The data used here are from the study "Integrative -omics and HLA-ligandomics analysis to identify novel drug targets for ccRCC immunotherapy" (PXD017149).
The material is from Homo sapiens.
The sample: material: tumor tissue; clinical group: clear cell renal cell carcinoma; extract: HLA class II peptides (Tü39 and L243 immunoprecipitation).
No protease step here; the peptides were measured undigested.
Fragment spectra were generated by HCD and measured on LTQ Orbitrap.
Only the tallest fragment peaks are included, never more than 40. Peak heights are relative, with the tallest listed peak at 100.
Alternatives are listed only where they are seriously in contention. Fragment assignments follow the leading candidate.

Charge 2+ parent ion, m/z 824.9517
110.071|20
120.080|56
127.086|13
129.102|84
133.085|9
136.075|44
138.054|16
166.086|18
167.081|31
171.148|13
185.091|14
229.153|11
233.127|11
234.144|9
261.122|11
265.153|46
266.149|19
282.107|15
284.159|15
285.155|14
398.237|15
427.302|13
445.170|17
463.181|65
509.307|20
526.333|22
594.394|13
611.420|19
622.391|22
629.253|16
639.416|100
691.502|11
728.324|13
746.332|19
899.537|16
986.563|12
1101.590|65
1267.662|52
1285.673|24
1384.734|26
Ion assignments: 166.086 = y(1) +F; 265.153 = y(2) +V; 526.333 = b(5); 639.416 = b(6) +L; 899.537 = b(8) +PY; 986.563 = b(9) +S; 1101.590 = b(10) +D; 1285.673 = b(12) +PS; 1384.734 = b(13) +V; 509.307 = b(5)-17; 622.391 = b(6)-17; 1267.662 = b(12)-18; 611.420 = a(6); 167.081 = int(PS-18); 185.091 = int(PS); 233.127 = int(PY-28); 261.122 = int(PY); 266.149 = int(PSV-18); 284.159 = int(PSV); 285.155 = int(LGN); 398.237 = int(LGNL); 463.181 = int(PYSD); 120.080 = immonium F; 136.075 = immonium Y
Likeliest peptide: KLGNLLPYSDPSVVF
Assignment confidence: confident
Calculated mass: 1647.8872 Da; Precursor error: +1.0 ppm; Protein: Phospholipid-transporting ATPase ABCA1 (ABCA1, O95477); Organism: Homo sapiens; Precursor neutral mass: 1647.889 Da; Order taken from the database: K1-L5, P7-Y8, P11-S12